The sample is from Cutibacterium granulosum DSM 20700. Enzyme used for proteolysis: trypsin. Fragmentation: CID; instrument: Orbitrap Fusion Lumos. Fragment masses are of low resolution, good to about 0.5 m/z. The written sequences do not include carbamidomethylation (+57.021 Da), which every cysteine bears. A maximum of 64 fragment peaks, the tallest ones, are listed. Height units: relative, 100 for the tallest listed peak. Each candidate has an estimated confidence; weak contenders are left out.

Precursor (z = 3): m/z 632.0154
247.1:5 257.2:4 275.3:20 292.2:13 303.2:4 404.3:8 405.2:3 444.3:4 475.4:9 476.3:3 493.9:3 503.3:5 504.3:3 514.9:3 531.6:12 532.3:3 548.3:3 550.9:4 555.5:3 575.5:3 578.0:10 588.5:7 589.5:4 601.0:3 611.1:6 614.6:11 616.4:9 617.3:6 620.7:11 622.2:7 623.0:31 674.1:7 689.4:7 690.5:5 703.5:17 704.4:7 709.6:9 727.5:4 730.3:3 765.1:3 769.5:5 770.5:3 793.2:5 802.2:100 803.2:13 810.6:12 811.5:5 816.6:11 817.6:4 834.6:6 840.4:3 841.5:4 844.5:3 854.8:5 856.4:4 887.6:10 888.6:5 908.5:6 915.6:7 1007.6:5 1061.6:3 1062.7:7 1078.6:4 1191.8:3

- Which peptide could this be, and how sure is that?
  YKGQAGSSEVALSLLDKK
Certainty: 0.99

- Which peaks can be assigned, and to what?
  y2+ 275.3
y4+ 503.3
y5+ 616.4
y6+ 703.5
y7+ 816.6
y8+ 887.6
y9++ 493.9
y13++ 674.1
y14++ 709.6
y16++ 802.2
b2+ 292.2
b5+ 548.3
b6++ 303.2
b9+ 908.5
b10+ 1007.6
b11+ 1078.6
b16++ 810.6
y2-H2O+ 257.2
b11-NH3+ 1061.6
y6+ isotope 704.4
y7+ isotope 817.6
y8+ isotope 888.6

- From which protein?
  Membrane protein (H641_07377, U1EVR4), residues 110 to 127; it is shared, with other genes numbering 1.

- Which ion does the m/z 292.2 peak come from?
  The identity of the m/z 292.2 peak is b2+: the first 2 residues (YK), charge 1+.

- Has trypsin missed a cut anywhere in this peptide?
  n = 2; after K2 and K17.